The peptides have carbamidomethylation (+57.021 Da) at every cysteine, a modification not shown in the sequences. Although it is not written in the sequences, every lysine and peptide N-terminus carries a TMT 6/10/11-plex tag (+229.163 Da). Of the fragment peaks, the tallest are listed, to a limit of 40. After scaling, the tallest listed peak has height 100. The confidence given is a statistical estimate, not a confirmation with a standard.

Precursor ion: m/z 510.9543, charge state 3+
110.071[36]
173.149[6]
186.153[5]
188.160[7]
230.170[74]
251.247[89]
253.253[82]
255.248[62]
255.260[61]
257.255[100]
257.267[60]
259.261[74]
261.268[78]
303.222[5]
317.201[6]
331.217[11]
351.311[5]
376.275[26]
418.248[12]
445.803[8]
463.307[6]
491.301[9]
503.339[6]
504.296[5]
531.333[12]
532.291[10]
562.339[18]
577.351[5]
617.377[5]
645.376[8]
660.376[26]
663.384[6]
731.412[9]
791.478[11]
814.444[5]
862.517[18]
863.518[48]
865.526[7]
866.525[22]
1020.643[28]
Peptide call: TSIEATHADK 99%
Modified residues: only the fixed ones | Chemical formula: C60[13C]8H113N15[15N]2O22 | Error: -2.9 ppm | Backbone bonds with an ion: 8 of 9 | Protein: Uncharacterized protein (MGAL_10B092382B, A0A8B6HP92) | Protein positions: 934-943 | Species: Mytilus galloprovincialis
Peak labels: {"imm(H)": 110.071, "whole tag": 230.170, "a1": 303.222, "b1": 331.217, "y1": 376.275, "b2": 418.248, "y2": 491.301, "a3": 503.339, "b3": 531.333, "y3": 562.339, "b4": 660.376, "b5": 731.412, "b6-H2O": 814.444}

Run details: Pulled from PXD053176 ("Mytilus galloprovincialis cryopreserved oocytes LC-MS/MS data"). The sample analysed here came from Mytilus galloprovincialis. The sample: material: oocytes; multiplexed conditions: seawater control, DMSO 1.5 M, ethylene glycol 1.5 M, each cryoprotectant with flash freezing or monitored slow freezing; fraction: 5. The protein sample was treated with trypsin for digestion. These spectra were measured on LTQ Orbitrap Elite.